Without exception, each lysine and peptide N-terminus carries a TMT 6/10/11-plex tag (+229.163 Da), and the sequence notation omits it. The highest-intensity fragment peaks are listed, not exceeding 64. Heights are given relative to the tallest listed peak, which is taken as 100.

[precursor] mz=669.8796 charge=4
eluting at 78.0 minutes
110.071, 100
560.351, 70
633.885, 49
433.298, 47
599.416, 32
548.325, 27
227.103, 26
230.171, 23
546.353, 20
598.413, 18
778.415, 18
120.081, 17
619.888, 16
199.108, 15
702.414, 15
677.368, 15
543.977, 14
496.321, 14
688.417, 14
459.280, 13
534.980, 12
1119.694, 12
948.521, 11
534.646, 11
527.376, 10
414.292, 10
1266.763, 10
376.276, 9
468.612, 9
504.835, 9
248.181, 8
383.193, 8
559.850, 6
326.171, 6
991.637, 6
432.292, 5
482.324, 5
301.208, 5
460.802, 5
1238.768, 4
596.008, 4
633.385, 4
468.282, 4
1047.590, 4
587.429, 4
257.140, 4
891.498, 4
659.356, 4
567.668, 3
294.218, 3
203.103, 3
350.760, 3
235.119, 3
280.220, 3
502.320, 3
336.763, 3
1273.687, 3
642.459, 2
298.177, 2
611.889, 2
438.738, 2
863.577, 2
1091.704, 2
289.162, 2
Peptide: KLYGAQFHPEVGLTEN(deam)GK - 99%
Molecular formula: C114[13C]12H197N26[15N]3O34; Theoretical neutral mass: 2675.4891 Da; Explained intensity: 71%; Cleavages seen: 16 of 17; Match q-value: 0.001; From protein: GMP synthase [glutamine-hydrolyzing] (GMPS, P49915); Order taken from the database: P9-E10
Fragment annotation:
* 376.276 = y1+
* 433.298 = y2+
* 548.325 = y3+
* 677.368 = y4+
* 778.415 = y5+
* 891.498 = y6+
* 948.521 = y7+
* 1047.590 = y8+
* 1273.687 = y10+
* 587.429 = b1+
* 294.218 = b1++
* 350.760 = b2++
* 863.577 = b3+
* 432.292 = b3++
* 460.802 = b4++
* 991.637 = b5+
* 496.321 = b5++
* 1119.694 = b6+
* 560.351 = b6++
* 1266.763 = b7+
* 633.885 = b7++
* 702.414 = b8++
* 468.612 = b8+++
* 543.977 = b10+++
* 596.008 = b12+++
* 659.356 = y4-H2O+
* 1091.704 = a6+
* 1238.768 = a7+
* 199.108 = int PE-CO
* 227.103 = int PE
* 235.119 = int HP
* 326.171 = int PEV
* 383.193 = int PEVG
* 110.071 = immonium H
* 120.081 = immonium F
* 230.171 = intact tag

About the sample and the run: The material is from Homo sapiens. The study asks how homozygous knockout of HBB in the human erythroid progenitor cell line HUDEP2 leads to up-regulation of HBG1/2 (fetal globin). Wild-type and HBB-knockout cells (three biological replicates each) were compared by ATAC-seq, RNA-seq, TMT-labelled proteomics and TiO2-enriched phosphoproteomics. Recorded for this sample: strain: HUDEP2; material: cells; mixed conditions: wild type and HBB knockout. The digest was prepared with trypsin. Which instrument and fragmentation? LTQ Orbitrap and HCD.